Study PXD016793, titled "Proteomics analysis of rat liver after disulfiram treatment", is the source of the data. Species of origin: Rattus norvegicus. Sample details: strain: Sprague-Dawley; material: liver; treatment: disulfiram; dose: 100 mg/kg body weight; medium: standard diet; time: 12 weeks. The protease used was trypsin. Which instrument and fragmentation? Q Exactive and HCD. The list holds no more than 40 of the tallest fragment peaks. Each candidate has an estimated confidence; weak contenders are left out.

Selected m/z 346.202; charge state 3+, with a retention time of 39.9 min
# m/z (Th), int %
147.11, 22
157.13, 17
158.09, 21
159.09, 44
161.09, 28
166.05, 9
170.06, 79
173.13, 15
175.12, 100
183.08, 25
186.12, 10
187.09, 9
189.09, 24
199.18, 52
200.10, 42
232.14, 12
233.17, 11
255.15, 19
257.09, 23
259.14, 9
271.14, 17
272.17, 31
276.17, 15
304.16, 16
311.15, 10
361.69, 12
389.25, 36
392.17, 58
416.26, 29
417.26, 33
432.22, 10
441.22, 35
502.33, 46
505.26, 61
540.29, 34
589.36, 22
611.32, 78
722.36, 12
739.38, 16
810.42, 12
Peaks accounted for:
y1-NH3 158.09
y1 175.12
a2 199.18
internal AQA 271.14
y2 304.16
y6-NH3++ 361.69
y3 441.22
y4 540.29
y5 611.32
y6-NH3 722.36
y6 739.38
y7 810.42
Best candidate: LLAQAVHER (99%)
PTMs: none